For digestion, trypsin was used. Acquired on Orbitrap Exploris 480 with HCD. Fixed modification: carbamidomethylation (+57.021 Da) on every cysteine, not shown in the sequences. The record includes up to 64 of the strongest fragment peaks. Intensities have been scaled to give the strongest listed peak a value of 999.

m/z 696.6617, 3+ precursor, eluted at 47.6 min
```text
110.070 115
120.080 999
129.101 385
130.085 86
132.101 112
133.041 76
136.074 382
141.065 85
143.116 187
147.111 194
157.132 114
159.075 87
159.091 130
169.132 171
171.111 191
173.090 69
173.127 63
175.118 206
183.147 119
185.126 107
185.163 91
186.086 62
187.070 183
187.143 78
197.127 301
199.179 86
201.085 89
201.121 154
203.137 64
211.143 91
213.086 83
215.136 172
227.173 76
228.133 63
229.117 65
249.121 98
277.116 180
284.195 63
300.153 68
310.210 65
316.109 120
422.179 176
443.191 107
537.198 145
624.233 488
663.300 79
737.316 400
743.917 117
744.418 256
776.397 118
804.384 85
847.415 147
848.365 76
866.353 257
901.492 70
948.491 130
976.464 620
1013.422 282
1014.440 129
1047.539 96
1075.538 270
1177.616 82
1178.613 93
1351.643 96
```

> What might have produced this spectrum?
1. FTREELAEVFELSDCSR (confidence 99%)

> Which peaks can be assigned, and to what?
175.118 -> y1, 422.179 -> y3, 537.198 -> y4, 624.233 -> y5, 737.316 -> y6, 866.353 -> y7, 1013.422 -> y8, 249.121 -> b2, 663.300 -> b5, 776.397 -> b6, 847.415 -> b7, 976.464 -> b8, 1075.538 -> b9, 1351.643 -> b11, 848.365 -> y7-H2O, 1047.539 -> a9, 157.132 -> internal-LA-CO, 173.090 -> internal-AE-CO, 173.127 -> internal-LS-CO, 185.126 -> internal-LA, 201.085 -> internal-AE, 201.121 -> internal-LS, 229.117 -> internal-EV, 277.116 -> internal-FE, 300.153 -> internal-AEV, 120.080 -> imm(F), 133.041 -> imm(C(cam))

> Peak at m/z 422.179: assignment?
The peak at m/z 422.179 belongs to y3, i.e. the last 3 residues (CSR), charge 1+.

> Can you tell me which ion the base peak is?
The peak at m/z 120.080 is imm(F): the immonium ion of phenylalanine.